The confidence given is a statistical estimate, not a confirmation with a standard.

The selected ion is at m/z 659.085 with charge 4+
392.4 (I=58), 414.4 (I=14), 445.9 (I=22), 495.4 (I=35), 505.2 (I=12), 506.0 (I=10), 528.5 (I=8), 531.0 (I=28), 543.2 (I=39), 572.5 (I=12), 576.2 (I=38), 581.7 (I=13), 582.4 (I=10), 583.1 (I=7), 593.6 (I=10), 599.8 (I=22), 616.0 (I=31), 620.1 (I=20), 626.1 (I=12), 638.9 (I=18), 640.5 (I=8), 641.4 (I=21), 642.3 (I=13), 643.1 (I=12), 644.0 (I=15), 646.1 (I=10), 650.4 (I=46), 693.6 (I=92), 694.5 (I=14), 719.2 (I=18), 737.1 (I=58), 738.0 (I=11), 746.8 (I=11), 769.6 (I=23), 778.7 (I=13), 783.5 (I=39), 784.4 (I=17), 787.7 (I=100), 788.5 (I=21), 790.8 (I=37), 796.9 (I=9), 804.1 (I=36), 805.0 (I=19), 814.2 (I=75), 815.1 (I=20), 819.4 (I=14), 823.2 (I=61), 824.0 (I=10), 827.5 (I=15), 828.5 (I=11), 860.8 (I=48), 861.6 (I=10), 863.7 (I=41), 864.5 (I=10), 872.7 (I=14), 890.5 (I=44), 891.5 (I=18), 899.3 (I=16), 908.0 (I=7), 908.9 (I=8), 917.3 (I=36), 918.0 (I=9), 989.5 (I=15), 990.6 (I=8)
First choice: DMSKPFIAVATSFNDIIPGHIGM[Oxidation]R
Estimated confidence: strong
PTMs: oxidation on M23; Formula: C117H185N31O34S2; Calculated monoisotopic mass: 2632.3142 Da; Residues whose order the peaks leave open: D1-I7, F13-I17, P18-R24
Peak labels: {"783.5": "y7", "392.4": "y7^2", "693.6": "y12^2", "737.1": "y13^2", "787.7": "y14^2", "823.2": "y15^2", "872.7": "y16^2", "908.0": "y17^2", "819.4": "b7", "890.5": "b8", "445.9": "b8^2", "989.5": "b9", "495.4": "b9^2", "531.0": "b10^2", "784.4": "y7 M+1", "891.5": "b8 M+1", "990.6": "b9 M+1"}

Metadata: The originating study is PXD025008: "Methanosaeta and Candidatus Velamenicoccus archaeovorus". Sample details: run type: fraction series; organism: Methanosaeta and Candidatus Velamenicoccus archaeovorus (enrichment culture); material: cells; medium: methanogenic medium with limonene as carbon source; extract: 10 000 S pellet (10kS cells); fraction: gel slice 01. Proteins were subjected to digestion with trypsin. The spectra come from LTQ Orbitrap Velos, and fragmentation was by CID. The fragment scans are low resolution (about ±0.5 m/z).